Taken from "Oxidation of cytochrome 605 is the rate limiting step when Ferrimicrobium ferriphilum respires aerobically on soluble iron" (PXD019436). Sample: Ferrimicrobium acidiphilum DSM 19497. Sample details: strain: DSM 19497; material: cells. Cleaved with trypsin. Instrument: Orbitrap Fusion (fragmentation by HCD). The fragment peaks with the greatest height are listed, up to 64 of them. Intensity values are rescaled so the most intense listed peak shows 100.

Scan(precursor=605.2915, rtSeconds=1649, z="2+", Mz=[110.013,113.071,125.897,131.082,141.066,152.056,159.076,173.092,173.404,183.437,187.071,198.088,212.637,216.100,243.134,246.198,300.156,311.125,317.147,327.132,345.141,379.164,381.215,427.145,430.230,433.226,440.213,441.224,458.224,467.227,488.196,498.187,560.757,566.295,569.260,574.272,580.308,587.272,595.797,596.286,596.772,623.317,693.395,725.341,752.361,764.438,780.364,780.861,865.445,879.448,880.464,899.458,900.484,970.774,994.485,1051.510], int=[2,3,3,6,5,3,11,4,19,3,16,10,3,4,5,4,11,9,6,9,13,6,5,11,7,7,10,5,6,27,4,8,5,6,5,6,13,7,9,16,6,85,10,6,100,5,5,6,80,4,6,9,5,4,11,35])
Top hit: GTGELEGVRYE (confident, 99%)
Modifications: none
Monoisotopic mass: 1208.5673 Da
Precursor mass error: +0.9 ppm
Explained intensity: 75%
Termini: one end was not made by the enzyme
Residues whose order the peaks leave open: G1-T2, Y10-E11
Matched peaks:
y2 311.13
y3 467.23
y4 566.30
y5 623.32
y6 752.36
y7 865.45
y7²⁺ 433.23
y8 994.49
y9 1051.51
b2 159.08
b3 216.10
b4 345.14
b5 458.22
b6 587.27
b9 899.46
b2-H2O 141.07
b3-H2O 198.09
b4-H2O 327.13
b5-H2O 440.21
b6-H2O 569.26
b9-H2O²⁺ 441.22
a2 131.08
a4 317.15
a5 430.23
precursor-H2O²⁺ 596.29
internal-GE 187.07
internal-EL 243.13
internal-GEL 300.16